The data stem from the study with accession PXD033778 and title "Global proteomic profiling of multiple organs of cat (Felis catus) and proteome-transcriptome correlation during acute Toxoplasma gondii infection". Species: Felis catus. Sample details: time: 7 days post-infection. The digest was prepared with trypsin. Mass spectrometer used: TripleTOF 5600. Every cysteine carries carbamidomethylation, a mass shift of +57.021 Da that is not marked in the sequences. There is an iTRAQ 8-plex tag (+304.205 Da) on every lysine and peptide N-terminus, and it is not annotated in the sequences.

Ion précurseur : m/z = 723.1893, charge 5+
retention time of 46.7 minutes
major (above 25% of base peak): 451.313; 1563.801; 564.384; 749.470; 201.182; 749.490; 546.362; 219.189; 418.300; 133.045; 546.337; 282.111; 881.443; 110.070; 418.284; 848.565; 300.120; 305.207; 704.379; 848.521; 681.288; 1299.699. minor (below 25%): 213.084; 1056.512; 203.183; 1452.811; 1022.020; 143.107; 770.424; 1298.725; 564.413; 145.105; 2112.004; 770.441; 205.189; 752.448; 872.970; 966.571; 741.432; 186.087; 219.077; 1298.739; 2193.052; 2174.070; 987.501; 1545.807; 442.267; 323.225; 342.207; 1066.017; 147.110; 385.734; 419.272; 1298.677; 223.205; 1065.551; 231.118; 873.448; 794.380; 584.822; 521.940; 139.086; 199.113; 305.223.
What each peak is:
451.313 y1
1563.801 b11
749.490 y4
546.362 b2
418.300 b1
110.070 imm H
848.565 y5
300.120 int PDS
1022.020 b16-H2O(2+)
564.413 y2
770.441 b4
752.448 b4-H2O
966.571 b6-H2O
987.501 b15(2+)
1545.807 b11-H2O
442.267 b5(2+)
342.207 b3(2+)
385.734 b4(2+)
1298.677 b9
1065.551 y26(3+)
521.940 b11(3+)
Peptide: IQHSITAQDHQPTPDSCIISMVVGQLK
Match confidence: 90%
Modified residues: only the fixed ones | Formula: C142[13C]14H259N43[15N]2O48S2 | Calculated monoisotopic mass: 3610.9061 Da | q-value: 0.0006 | From protein: NTF2-related export protein (NUTF2, A0ABI7W8F0) | Residues: 87-113 | Protein's organism: Felis catus | Precursor neutral mass: 3610.910 Da | Order taken from the database: T6-D9, H10-Q11, P12-D15, S16-V22, G24-Q25